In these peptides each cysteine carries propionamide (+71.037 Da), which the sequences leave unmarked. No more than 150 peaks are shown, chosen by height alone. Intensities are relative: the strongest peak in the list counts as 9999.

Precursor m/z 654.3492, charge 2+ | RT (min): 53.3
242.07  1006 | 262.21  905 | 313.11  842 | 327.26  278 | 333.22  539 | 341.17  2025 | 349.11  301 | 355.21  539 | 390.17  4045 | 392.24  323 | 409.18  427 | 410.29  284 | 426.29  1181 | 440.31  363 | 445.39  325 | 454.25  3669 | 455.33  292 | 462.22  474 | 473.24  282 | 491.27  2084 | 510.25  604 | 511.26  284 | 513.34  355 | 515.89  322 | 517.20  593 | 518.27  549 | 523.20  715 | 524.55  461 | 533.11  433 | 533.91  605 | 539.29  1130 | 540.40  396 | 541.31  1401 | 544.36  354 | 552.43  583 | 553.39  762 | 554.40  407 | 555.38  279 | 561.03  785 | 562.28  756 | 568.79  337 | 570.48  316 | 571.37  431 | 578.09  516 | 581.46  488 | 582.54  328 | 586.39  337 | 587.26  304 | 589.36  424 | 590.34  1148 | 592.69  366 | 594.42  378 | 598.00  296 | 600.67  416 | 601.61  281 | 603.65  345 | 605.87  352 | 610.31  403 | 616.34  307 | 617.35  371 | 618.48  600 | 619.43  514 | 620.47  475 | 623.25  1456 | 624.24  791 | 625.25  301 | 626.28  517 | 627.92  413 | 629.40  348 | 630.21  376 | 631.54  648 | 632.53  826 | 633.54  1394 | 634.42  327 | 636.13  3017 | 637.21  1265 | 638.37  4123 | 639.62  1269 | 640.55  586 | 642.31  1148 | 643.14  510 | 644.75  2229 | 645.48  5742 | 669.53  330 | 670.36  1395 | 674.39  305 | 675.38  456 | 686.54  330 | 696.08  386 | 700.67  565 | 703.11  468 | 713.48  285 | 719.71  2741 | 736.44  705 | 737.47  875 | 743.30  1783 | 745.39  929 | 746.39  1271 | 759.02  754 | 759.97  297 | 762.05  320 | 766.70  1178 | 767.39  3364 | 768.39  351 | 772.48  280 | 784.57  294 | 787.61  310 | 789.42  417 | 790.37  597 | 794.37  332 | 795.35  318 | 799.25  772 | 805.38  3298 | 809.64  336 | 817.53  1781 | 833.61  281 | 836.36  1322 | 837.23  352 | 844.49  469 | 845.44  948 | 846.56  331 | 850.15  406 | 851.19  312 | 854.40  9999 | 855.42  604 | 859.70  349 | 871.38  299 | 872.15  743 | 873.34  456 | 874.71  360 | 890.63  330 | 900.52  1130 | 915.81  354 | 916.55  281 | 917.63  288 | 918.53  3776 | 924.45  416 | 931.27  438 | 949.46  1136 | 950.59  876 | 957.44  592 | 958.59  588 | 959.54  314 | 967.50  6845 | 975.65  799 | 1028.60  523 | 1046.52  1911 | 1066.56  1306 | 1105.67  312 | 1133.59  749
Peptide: GALVLSEFTGASR
Confidence: 0.99
Modifications: none | Elemental formula: C57H94N16O19 | Matched intensity: 48% | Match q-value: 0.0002 | Neutral mass: 1306.684 Da
Peak identities: 262.21 is y2; 333.22 is y3; 390.17 is y4; 491.27 is y5; 638.37 is y6; 767.39 is y7; 854.40 is y8; 967.50 is y9; 1066.56 is y10; 590.34 is y11²⁺; 242.07 is b3; 341.17 is b4; 454.25 is b5; 541.31 is b6; 670.36 is b7; 817.53 is b8; 918.53 is b9; 1046.52 is b11; 1133.59 is b12; 473.24 is y5-H2O; 836.36 is y8-H2O; 949.46 is y9-H2O; 900.52 is b9-H2O; 426.29 is a5; 645.48 is precursor-H2O²⁺; 455.33 is b5 isotope; 768.39 is y7 isotope; 837.23 is y8-H2O isotope; 855.42 is y8 isotope; 950.59 is y9-H2O isotope

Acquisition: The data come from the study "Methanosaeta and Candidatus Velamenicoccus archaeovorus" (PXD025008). Sample conditions: run type: fraction series; organism: Methanosaeta and Candidatus Velamenicoccus archaeovorus (enrichment culture); material: cells; medium: methanogenic medium with limonene as carbon source; extract: 10 000 S pellet (10kS cells); fraction: gel slice 02. Protein cleavage by trypsin. Measured on LTQ Orbitrap Velos (CID). Fragments were measured at unit resolution, so match them within 0.5 m/z.